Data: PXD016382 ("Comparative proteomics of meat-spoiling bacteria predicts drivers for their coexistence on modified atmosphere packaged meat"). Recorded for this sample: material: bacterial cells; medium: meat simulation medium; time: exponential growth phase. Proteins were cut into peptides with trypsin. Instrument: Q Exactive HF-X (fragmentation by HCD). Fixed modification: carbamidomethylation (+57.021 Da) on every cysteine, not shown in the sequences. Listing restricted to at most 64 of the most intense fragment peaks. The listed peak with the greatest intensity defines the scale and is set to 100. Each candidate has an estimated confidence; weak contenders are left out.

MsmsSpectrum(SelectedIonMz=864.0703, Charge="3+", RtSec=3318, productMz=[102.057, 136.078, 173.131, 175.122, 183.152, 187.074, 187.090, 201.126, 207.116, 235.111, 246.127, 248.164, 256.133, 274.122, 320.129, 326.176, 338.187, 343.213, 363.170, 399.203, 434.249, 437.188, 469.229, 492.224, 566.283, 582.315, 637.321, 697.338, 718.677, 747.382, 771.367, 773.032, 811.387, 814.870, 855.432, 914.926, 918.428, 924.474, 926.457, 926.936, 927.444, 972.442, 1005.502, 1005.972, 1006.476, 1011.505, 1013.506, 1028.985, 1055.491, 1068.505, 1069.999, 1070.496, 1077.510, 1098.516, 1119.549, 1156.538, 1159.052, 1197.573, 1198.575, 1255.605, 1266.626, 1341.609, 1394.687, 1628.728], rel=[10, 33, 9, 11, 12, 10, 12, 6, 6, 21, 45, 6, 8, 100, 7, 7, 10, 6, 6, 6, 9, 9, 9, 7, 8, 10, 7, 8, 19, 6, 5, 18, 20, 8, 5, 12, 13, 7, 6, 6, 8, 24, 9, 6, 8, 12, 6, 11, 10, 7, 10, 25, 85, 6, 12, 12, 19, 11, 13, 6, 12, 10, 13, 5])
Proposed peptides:
#1 SWYPIDSIDEEVTHSTEEEAPR: 98%
Modified residues: none; Calculated mass: 2589.1507 Da; Mass error: +14.8 ppm; Share of listed intensity explained: 58%; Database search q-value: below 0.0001; Protein: Probable DNA-directed RNA polymerase subunit delta (rpoE, A0AAW8RCF8); Residues: 80-101; Taxon: Carnobacterium divergens; Precursor neutral mass: 2589.189 Da; Order not shown by the fragments: S1-W2, S7-I8, D9-E11, S15-E19, A20-P21
Ion assignments:
- 274.122: b2
- 1077.510: y19²⁺
- 246.127: a2
- 136.078: immonium Y
- 972.442: y17²⁺
- 1159.052: y20²⁺
- 718.677: y19³⁺
- 773.032: y20³⁺
- 918.428: y8
- 1156.538: y10
- 914.926: y16²⁺
- 175.122: y1
- 1028.985: y18²⁺
- 338.187: int VTH
- 1055.491: y9
- 102.057: immonium E
- 437.188: b3
- 173.131: int SI-CO
- 814.870: y14²⁺
- 326.176: int PID
- 1068.505: y19-H2O²⁺
- 201.126: int SI
- 343.213: y3
- 1255.605: y11
- 1628.728: y14